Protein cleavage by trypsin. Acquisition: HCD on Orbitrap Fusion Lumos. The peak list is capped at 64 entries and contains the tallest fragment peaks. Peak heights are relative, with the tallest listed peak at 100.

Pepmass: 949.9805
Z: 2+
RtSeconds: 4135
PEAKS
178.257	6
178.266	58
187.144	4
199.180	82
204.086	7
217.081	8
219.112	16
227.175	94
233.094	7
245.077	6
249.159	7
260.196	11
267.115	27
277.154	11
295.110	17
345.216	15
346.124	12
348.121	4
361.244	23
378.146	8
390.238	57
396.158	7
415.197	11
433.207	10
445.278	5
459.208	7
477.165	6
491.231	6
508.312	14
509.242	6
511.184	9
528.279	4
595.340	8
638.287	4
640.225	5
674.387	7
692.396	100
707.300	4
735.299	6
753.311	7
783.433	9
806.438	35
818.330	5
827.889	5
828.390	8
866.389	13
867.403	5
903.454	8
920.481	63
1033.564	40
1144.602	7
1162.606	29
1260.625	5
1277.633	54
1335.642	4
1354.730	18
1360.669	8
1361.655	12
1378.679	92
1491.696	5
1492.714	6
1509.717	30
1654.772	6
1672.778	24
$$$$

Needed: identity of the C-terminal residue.
The residue is lysine (K).

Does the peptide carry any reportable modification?
No, none.

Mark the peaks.
692.396 = y6, 227.175 = b2, 1378.679 = y12, 199.180 = a2, 920.481 = y8, 390.238 = b3, 1277.633 = y11, 1033.564 = y9, 806.438 = y7, 1509.717 = y13, 1162.606 = y10, 267.115 = YM-CO internal, 1672.778 = y14, 361.244 = y3, 295.110 = YM internal, 508.312 = y4, 866.389 = b7, 1361.655 = y12-NH3, 346.124 = TDE internal, 260.196 = y2, 277.154 = LY internal, 433.207 = PSFT internal, 511.184 = YMTD internal, 1360.669 = y12-H2O, 903.454 = y8-NH3, 217.081 = TD internal, 595.340 = y5, 828.390 = y14-H2O²⁺+i, 378.146 = YMT-H2O internal, 249.159 = LY-CO internal, 396.158 = YMT internal, 1144.602 = y10-H2O, 459.208 = TDEI internal, 674.387 = y6-H2O, 233.094 = MT internal, 245.077 = DE internal, 477.165 = MTDE internal, 509.242 = LYMT internal, 1654.772 = y14-H2O, 827.889 = y14-H2O²⁺, 348.121 = MTD internal

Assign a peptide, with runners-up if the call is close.
#1 ILYMTDEINNPSFTIK (confidence 99%)

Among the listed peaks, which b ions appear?
b2, b3 and b7.

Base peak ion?
Assignment for m/z 692.396: y6, i.e. the last 6 residues (PSFTIK), charge 1+.